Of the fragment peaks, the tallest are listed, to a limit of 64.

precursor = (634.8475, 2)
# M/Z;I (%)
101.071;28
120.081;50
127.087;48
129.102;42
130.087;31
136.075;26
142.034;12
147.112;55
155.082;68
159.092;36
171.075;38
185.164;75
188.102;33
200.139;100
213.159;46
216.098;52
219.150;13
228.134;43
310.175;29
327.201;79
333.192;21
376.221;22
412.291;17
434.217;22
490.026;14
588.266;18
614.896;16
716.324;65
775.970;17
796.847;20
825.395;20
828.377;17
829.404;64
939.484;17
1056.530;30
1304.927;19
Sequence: VLNILGAYDYK
Estimated probability: 0.99
Modified residues: none | Cleavages seen: 7 of 10 | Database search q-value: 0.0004 | Protein's organism: Flavobacterium johnsoniae | Observed mass: 1267.680 Da
Explained peaks:
m/z 129.102: y1-H2O
m/z 130.087: y1-NH3
m/z 136.075: immonium Y
m/z 147.112: y1
m/z 185.164: a2
m/z 213.159: b2
m/z 310.175: y2
m/z 327.201: b3
m/z 588.266: y4
m/z 716.324: y6
m/z 829.404: y7
m/z 1056.530: y9

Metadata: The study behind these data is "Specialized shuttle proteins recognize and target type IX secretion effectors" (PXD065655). The sample was taken from Flavobacterium johnsoniae. Conditions of this sample: strain: CJ1827 (streptomycin-resistant derivative of ATCC 17061); material: cell lysate; medium: Casitone Yeast Extract (CYE); extract: anti-GFP co-immunoprecipitation after DSSO cross-linking. Cleaved with trypsin. Measurements were performed with Q Exactive Plus as the instrument. Fragments with a clear isotope pattern were recalculated as singly charged ions.